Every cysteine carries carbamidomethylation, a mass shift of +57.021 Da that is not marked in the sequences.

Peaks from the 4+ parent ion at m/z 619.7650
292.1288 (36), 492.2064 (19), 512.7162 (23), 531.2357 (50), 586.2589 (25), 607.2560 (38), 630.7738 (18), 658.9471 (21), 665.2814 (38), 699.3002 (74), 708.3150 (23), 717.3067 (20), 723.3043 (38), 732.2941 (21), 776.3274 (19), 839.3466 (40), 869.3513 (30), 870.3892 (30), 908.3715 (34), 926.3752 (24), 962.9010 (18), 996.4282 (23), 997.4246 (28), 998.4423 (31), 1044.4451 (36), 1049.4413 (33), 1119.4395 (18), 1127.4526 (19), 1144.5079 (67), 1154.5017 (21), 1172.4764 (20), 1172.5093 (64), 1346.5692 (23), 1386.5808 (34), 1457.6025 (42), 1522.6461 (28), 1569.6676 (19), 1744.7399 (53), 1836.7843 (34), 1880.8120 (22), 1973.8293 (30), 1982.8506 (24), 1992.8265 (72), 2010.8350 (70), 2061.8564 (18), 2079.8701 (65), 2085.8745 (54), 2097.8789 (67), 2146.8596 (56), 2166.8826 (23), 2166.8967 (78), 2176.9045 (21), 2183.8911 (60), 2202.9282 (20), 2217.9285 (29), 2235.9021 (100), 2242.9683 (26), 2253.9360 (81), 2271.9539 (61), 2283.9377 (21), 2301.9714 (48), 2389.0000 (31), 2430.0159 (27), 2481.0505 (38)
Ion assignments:
292.1288	y2
665.2814	b15-NH3²⁺
732.2941	y6
869.3513	y7
908.3715	y8-H2O
926.3752	y8
997.4246	b21-NH3²⁺
1044.4451	b12
1049.4413	b22²⁺
1127.4526	b24-H2O²⁺
1144.5079	a13
1154.5017	b13-H2O
1172.5093	b13
1346.5692	b15
1386.5808	b16-NH3
1744.7399	b19
1982.8506	a21
1992.8265	b21-H2O
2010.8350	b21
2079.8701	b22-H2O
2097.8789	b22
2166.8967	b23-H2O
2253.9360	b24-H2O
2271.9539	b24
2283.9377	y23-H2O
2301.9714	y23
2389.0000	y24
Best candidate: SSSSGRHGSGSGQSSGFGHHESSSW (0.99)
Modifications: none | Calculated monoisotopic mass: 2475.0184 Da | Precursor mass error: +5.0 ppm | Matched intensity: 50% | Cleavages seen: 12 of 24 | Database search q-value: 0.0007 | Organism: Homo sapiens | Observed mass: 2475.031 Da

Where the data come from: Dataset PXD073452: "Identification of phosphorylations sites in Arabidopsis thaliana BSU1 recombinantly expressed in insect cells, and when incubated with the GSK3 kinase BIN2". Taxon: Arabidopsis thaliana. Recombinant proteins run on SDS-PAGE, Coomassie-stained bands excised and digested with trypsin or chymotrypsin; nano-LC C18 reversed-phase separation with data-dependent MS/MS on a timsTOF Pro (PASEF) or Orbitrap Fusion (HCD, ion trap MS2). Proteolysis was carried out with chymotrypsin.